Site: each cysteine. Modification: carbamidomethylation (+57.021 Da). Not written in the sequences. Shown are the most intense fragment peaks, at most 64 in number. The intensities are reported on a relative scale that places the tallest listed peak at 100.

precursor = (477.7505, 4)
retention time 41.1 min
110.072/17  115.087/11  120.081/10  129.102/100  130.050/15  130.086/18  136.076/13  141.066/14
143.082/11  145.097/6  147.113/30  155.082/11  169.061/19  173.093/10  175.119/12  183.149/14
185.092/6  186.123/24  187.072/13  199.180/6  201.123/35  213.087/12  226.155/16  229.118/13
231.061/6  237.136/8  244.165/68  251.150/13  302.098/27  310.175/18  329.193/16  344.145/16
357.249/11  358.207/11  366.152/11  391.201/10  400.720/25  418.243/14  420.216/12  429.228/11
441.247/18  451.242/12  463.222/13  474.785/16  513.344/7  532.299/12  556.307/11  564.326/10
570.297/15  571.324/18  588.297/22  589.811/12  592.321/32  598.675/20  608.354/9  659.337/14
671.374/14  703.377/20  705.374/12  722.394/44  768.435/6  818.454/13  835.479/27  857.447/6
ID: GKTATEAADDIINNHLPK
Assignment confidence: near certain
Elemental formula: C81H134N24O29; Precursor mass error: -1.0 ppm; Bond coverage: 13 of 17; Species: Homo sapiens; Precursor neutral mass: 1906.973 Da
Fragment assignments:
y1 147.113
y2 244.165
y3 357.249
y5 608.354
y6 722.394
y7 835.479
y7^2+ 418.243
y8^2+ 474.785
y9^2+ 532.299
y10^2+ 589.811
b2 186.123
b4 358.207
b6 588.297
b7 659.337
y1-H2O 129.102
y1-NH3 130.086
y2-H2O 226.155
y6-NH3 705.374
y7-NH3 818.454
b5-H2O 441.247
internal ADD 302.098
internal DDI 344.145
internal NNH 366.152
imm H 110.072

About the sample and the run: This one is from Homo sapiens. The enzyme used for digestion was trypsin. Fragmented by HCD.